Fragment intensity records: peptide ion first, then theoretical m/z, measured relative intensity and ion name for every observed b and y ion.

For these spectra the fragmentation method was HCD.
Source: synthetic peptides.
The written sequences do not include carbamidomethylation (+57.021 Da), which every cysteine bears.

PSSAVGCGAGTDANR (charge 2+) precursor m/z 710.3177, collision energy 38
175.119	15	y1
185.092	18	b2
272.124	24	b3
289.162	3	y2
343.161	48	b4
360.199	46	y3
442.230	6	b5
461.196	2	y9++
475.226	5	y4
539.241	1	y11++
576.274	3	y5
633.295	16	y6
704.332	9	y7
761.354	31	y8
921.384	22	y9
978.406	100	y10
1060.436	1	b12
1077.474	29	y11
1131.474	3	b13
1148.511	10	y12
1235.543	14	y13
1322.575	15	y14

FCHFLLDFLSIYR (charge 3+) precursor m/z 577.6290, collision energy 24
175.119	2	y1
269.653	3	y4++
326.195	8	y5++
338.182	10	y2
445.165	3	b3
451.266	14	y3
467.218	15	b7++
538.298	100	y4
540.752	20	b8++
597.294	4	b9++
651.382	30	y5
705.318	14	b5
798.451	15	y6
818.402	3	b6
913.478	13	y7
933.429	26	b7
1080.497	26	b8

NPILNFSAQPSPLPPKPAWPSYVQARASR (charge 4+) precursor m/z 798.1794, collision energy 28
175.119	5	y1
212.103	14	b2
325.187	58	b3
438.271	16	b4
552.314	7	b5
567.804	6	y10++
571.978	3	y15+++
604.329	63	y16+++
660.844	4	y11++
674.374	8	y18+++
699.382	7	b6
703.385	4	y19+++
735.736	46	y20+++
744.889	31	y13++
778.422	9	y21+++
786.414	4	b7
802.101	9	y22+++
808.936	5	y14++
831.112	19	y23+++
857.452	22	b8
857.463	22	y15++
880.134	15	y24+++
905.989	100	y16++
918.149	26	y25+++
955.843	19	y26+++
962.531	5	y17++
985.510	10	b9
993.538	5	y27+++
1011.058	38	y18++
1054.574	8	y19++
1103.100	96	y20++
1134.601	3	y10
1167.129	3	y21++
1202.648	3	y22++
1246.164	4	y23++
1379.732	2	b13

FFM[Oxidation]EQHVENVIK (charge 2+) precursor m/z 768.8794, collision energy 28
147.113	92	y1
260.197	98	y2
295.144	44	b2
359.265	14	y3
419.743	3	y7++
442.180	36	b3
468.208	3	b7++
473.308	39	y4
483.772	2	y8++
532.729	9	b8++
548.293	10	y9++
571.222	16	b4
589.750	62	b9++
602.351	58	y5
621.811	100	y10++
639.285	42	b10++
695.345	59	y11++
699.281	15	b5
701.419	48	y6
836.340	32	b6
838.478	93	y7
935.408	27	b7
966.537	34	y8
1064.451	24	b8
1095.579	50	y9
1178.494	37	b9
1242.615	27	y10
1277.562	71	b10
1390.646	29	b11

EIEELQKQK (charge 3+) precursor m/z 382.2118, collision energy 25
147.113	8	y1
202.137	2	y3++
243.134	3	b2
266.166	4	y4++
275.171	7	y2
322.708	27	y5++
372.177	1	b3
387.229	36	y6++
403.266	14	y3
451.751	100	y7++
501.219	1	b4
508.293	6	y8++
531.325	11	y4
644.409	9	y5
773.452	2	y6
902.494	1	y7

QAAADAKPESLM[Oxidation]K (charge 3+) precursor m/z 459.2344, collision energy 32
147.113	13	y1
200.103	8	b2
271.140	3	b3
294.148	15	y2
360.683	33	y6++
407.232	4	y3
424.731	10	y7++
460.250	14	y8++
494.264	15	y4
517.763	24	y9++
553.282	26	y10++
588.800	11	y11++
615.295	1	b12++
623.307	8	y5
624.319	5	y12++
720.360	100	y6
848.455	4	y7
919.492	2	y8
1034.519	1	y9
1105.556	1	y10

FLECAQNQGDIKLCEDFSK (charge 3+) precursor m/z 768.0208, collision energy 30
147.113	23	y1
234.145	31	y2
261.160	100	b2
381.213	31	y3
390.202	15	b3
496.240	15	y4
513.750	9	y8++
570.292	17	y9++
621.270	10	b5
656.316	17	y11++
720.345	14	y12++
759.375	11	b13++
777.367	47	y13++
785.313	31	y6
841.396	37	y14++
876.915	64	y15++
898.398	42	y7
956.930	80	y16++
1021.451	90	y17++
1026.492	20	y8
1077.993	16	y18++
1311.625	19	y11
1553.726	15	y13

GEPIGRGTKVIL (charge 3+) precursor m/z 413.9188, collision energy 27
132.102	5	y1
187.071	23	b2
245.186	11	y2
284.124	1	b3
344.254	1	y3
422.274	12	y8++
472.349	1	y4
478.816	13	y9++
527.343	100	y10++
630.419	1	y6
843.541	2	y8
956.625	1	y9

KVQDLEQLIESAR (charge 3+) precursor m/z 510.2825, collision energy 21
175.119	2	y1
228.171	1	b2
231.619	1	y4++
246.156	3	y2
288.161	23	y5++
292.674	1	b5++
333.188	19	y3
344.703	8	y6++
356.229	7	b3
357.195	8	b6++
408.732	6	y7++
421.224	23	b7++
462.231	100	y4
471.256	5	b4
473.254	1	y8++
477.766	29	b8++
529.796	1	y9++
534.308	8	b9++
575.315	81	y5
584.340	13	b5
587.309	1	y10++
598.830	2	b10++
642.346	1	b11++
651.338	1	y11++
688.399	26	y6
700.873	1	y12++
713.383	20	b6
816.457	5	y7
841.441	50	b7
945.500	1	y8
954.525	36	b8
1067.609	2	b9

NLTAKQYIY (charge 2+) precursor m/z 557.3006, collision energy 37
182.081	100	y1
228.134	47	b2
295.165	10	y2
329.182	13	b3
400.219	7	b4
410.222	2	b7++
528.314	11	b5
656.373	55	b6
714.382	9	y5
785.419	7	y6
819.436	39	b7
886.467	10	y7